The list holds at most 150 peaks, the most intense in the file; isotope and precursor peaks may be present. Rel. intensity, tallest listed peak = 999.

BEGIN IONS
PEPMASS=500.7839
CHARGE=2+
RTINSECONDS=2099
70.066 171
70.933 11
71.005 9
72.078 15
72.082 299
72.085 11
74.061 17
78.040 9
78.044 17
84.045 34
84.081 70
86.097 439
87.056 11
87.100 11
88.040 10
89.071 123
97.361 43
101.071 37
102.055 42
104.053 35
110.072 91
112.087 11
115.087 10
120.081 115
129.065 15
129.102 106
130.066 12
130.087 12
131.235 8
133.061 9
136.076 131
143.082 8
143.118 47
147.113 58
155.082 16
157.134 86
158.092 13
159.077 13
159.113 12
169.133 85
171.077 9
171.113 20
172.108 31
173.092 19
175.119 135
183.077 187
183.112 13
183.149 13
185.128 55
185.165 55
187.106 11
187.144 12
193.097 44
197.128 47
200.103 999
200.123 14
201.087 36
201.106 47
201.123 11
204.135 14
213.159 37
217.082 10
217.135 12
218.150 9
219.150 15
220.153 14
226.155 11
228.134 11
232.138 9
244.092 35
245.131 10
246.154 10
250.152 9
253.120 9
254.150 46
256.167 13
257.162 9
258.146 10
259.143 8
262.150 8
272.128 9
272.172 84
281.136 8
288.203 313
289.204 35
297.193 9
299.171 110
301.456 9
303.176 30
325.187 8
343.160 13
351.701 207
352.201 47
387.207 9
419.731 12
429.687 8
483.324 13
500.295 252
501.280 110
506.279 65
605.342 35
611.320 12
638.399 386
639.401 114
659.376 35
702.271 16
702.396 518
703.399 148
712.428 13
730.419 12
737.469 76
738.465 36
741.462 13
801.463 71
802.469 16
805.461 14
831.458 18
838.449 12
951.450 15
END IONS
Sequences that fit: {"AQVPVLM[Oxidation]AR": "almost certain"}
Molecular formula: C43H77N13O12S; Precursor error: -0.3 ppm; Share of listed intensity explained: 63%; Bond coverage: 6 of 8; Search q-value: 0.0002; Taxon: Paracoccus denitrificans; Stretches of unproven order: A1-Q2, L6-M7
Peak labels: y1+ 175.119, y2+ 246.154, y4+ 506.279, y5+ 605.342, y5++ 303.176, y6+ 702.396, y6++ 351.701, y7+ 801.463, b2+ 200.103, b3+ 299.171, y1-NH3+ 158.092, y4-NH3++ 245.131, y6-CH4SO+ 638.399, y7-CH4SO+ 737.469, b2-NH3+ 183.077, a2+ 172.108, VP-CO internal 169.133, VL-CO internal 185.165, VP internal 197.128, VL internal 213.159, QV internal 228.134, QVP internal 325.187, imm P 70.066, imm V 72.082, imm Q-NH3 84.045, imm L/I 86.097, imm Q 101.071, imm M 104.053, imm R-NH3 112.087, imm L/I isotope 87.100, b2+ isotope 201.106, y6++ isotope 352.201, y6-CH4SO+ isotope 639.401, y6+ isotope 703.399, y7+ isotope 802.469

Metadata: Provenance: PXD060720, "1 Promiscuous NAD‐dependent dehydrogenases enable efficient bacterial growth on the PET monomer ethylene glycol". Organism of origin: Paracoccus denitrificans SD1. The protease used was trypsin. Setup: Orbitrap Exploris 480, HCD.